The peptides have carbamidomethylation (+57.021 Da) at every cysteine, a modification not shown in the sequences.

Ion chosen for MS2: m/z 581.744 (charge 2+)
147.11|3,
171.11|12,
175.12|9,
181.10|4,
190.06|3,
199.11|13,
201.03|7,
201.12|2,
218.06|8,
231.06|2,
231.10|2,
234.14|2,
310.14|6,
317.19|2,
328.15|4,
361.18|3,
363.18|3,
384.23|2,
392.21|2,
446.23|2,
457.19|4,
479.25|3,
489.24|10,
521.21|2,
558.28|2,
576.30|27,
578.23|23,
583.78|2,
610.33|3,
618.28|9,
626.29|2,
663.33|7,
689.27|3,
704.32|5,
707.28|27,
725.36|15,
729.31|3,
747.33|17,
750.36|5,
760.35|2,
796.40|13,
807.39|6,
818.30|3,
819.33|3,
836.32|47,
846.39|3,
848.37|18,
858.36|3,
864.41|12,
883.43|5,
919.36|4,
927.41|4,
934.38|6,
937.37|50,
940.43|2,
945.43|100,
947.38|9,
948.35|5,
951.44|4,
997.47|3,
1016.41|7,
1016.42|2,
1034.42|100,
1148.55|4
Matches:
  CGPTEEGAGER, 99%
Intensity explained: 29%
Bond coverage: 7 of 10
Protein's organism: Homo sapiens
Measured neutral mass: 1161.473 Da
Peptide ends: one end was not made by the enzyme
Annotation: 175.12 y1, 361.18 y3, 489.24 y5, 618.28 y6, 747.33 y7, 848.37 y8, 945.43 y9, 218.06 b2, 729.31 y7-H2O, 927.41 y9-H2O, 190.06 a2, 310.14 internal PTE-H2O, 328.15 internal PTE, 457.19 internal PTEE

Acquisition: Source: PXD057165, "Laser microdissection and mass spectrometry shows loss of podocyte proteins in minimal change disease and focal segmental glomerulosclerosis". Derived from Homo sapiens. Recorded for this sample: material: kidney glomeruli (laser-microdissected, FFPE biopsy); clinical group: membranous nephropathy. Proteolytic enzyme: trypsin. Measured on Q Exactive.